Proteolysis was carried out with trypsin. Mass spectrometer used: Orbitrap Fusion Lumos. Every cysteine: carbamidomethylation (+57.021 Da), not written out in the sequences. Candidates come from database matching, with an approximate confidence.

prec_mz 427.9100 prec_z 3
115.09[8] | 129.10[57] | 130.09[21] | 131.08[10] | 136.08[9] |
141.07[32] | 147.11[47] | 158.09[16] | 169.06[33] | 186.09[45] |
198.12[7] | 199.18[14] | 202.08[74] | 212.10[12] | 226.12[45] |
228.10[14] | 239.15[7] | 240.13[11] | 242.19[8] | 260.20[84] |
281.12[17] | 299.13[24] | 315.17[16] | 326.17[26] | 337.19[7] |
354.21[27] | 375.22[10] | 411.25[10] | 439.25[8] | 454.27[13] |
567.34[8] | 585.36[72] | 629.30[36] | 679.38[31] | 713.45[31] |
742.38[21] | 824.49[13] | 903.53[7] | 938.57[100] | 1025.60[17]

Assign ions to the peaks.
129.10,y(1)-H2O
130.09,y(1)-NH3
147.11,y(1)
158.09,a(2)
169.06,b(2)-NH3
186.09,b(2)
198.12,internal PQ-CO
226.12,internal PQ
242.19,y(2)-H2O
260.20,y(2)
326.17,internal PLD
354.21,internal PQK
375.22,y(3)
439.25,internal PLDL
454.27,internal KPLD
567.34,y(5)-H2O
585.36,y(5)
679.38,internal PQKPLD
713.45,y(6)
824.49,y(7)-NH3
938.57,y(8)
1025.60,y(9)

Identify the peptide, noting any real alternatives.
ANASPQKPLDLK
Assignment confidence: 99%
Competing matches: nothing close